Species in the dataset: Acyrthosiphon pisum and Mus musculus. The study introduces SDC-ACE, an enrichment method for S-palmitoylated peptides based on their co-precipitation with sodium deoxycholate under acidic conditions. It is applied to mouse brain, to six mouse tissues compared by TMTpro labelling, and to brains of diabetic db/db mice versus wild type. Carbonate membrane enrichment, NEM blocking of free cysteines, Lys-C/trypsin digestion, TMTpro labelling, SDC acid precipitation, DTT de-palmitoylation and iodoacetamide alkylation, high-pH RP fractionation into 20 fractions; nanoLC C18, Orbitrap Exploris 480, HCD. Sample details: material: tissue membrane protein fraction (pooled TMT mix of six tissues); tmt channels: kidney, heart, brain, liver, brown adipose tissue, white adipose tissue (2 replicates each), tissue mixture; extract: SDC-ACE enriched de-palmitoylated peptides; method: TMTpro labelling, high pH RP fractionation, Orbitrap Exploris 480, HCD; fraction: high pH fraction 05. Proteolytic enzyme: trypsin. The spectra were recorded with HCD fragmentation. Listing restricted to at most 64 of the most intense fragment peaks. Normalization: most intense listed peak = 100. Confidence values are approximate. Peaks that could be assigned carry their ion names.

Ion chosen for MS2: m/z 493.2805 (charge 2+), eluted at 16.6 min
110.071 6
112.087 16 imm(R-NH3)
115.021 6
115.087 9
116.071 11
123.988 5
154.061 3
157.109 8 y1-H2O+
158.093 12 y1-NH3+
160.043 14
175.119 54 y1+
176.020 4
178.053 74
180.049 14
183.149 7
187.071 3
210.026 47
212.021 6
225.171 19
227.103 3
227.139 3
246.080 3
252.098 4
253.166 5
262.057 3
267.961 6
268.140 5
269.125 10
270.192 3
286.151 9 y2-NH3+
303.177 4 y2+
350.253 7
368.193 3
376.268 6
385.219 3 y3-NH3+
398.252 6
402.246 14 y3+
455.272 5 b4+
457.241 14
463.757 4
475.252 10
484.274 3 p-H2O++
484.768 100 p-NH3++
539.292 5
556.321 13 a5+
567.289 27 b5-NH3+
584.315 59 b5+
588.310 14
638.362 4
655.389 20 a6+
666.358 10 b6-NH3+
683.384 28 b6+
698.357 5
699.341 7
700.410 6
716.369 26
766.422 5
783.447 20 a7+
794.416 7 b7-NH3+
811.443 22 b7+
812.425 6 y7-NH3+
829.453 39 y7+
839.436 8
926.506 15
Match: RVAQEVQR [confident, 99%]
PTMs: none; Precursor error: -0.0 ppm; Taxon: Mus musculus; Neutral mass: 984.546 Da